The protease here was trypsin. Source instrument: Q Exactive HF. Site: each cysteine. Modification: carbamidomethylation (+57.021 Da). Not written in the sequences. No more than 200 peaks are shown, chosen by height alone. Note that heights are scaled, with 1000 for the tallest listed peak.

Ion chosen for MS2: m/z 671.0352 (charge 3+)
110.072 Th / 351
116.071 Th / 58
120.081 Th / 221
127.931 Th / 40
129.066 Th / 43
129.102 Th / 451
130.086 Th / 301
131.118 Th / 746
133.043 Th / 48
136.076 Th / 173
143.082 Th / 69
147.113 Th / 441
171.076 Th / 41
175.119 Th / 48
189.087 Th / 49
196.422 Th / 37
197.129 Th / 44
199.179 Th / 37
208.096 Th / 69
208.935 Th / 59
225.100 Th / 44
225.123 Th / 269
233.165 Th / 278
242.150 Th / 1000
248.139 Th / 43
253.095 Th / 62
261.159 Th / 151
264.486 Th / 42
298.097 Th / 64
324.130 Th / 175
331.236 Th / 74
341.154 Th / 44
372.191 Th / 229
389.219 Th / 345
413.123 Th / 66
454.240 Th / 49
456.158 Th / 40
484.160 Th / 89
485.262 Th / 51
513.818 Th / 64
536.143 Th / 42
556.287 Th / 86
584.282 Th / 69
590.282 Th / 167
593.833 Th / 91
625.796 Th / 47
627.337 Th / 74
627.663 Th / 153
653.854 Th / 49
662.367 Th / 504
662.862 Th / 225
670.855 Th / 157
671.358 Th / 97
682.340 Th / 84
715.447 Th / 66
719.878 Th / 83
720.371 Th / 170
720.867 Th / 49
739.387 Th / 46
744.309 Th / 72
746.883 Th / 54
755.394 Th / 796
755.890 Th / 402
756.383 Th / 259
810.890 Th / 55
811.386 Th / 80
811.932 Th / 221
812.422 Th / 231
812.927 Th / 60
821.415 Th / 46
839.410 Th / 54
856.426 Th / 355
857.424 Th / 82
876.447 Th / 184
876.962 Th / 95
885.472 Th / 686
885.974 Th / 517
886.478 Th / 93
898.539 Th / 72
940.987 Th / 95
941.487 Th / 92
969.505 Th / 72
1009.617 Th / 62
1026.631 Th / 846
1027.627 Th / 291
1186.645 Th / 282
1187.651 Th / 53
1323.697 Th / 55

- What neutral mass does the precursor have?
  First m/z − 1.00728, then × 3: 2010.084 Da.

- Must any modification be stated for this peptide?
  Modifications to report: none.

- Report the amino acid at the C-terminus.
  K = lysine.

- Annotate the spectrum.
  immonium H = 110.072 | immonium F = 120.081 | y1-H2O = 129.102 | y1-NH3 = 130.086 | immonium C(cam) = 133.043 | y1 = 147.113 | internal DH-CO = 225.100 | b2-NH3 = 225.123 | internal FI-CO = 233.165 | b2 = 242.150 | internal DH = 253.095 | internal FI = 261.159 | internal HC = 298.097 | internal ADH = 324.130 | y3 = 331.236 | b3-NH3 = 372.191 | b3 = 389.219 | internal DHC = 413.123 | internal ADHC = 484.160 | y9++ = 513.818 | y10++ = 593.833 | y11-NH3++ = 653.854 | y11++ = 662.367 | y6 = 715.447 | y12++ = 719.878 | y13-NH3++ = 746.883 | y13++ = 755.394 | y13++ iso1 = 755.890 | y14++ = 811.932 | b15++ = 876.447 | y15-NH3++ = 876.962 | y15++ = 885.472 | y15++ iso1 = 885.974 | y15++ iso2 = 886.478 | y16-NH3++ = 940.987 | y16-NH3++ iso1 = 941.487 | y9 = 1026.631 | y9 iso1 = 1027.627

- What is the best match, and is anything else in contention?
  LQFIADHCPTLRVEALK (0.90)